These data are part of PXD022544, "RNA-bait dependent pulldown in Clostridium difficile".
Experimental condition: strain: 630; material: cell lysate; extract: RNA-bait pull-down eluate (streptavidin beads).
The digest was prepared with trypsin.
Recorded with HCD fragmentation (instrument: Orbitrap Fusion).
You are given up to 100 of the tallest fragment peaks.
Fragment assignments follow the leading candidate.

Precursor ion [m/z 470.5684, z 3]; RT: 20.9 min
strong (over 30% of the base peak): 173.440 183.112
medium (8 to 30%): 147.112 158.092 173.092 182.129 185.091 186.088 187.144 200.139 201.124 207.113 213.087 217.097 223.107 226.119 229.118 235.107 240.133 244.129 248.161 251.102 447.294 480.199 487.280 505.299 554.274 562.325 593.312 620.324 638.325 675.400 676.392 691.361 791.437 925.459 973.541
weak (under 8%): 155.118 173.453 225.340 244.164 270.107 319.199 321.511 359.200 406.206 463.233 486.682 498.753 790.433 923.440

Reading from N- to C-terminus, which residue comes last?
K (lysine).

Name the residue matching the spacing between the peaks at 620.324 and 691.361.
Spacing 71.037 -> alanine (A), residue mass 71.037.

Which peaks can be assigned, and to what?
y1 (147.112), y2 (248.161), y4 (505.299), y5 (620.324), y6 (691.361), y8 (925.459), y8(2+) (463.233), y9(2+) (498.753), b2 (186.088), y4-18 (487.280), y10-18(2+) (554.274), a2 (158.092)

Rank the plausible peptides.
* NAVEASFADKETK, 99%

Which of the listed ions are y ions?
y1, y2, y4, y5, y6, y8 and y9.

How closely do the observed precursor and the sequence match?
The expected m/z is 470.5684, making the error 0.0 ppm.

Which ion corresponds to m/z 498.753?
The peak at m/z 498.753 comes from y9(2+), that is, the last 9 residues (ASFADKETK), charge 2+.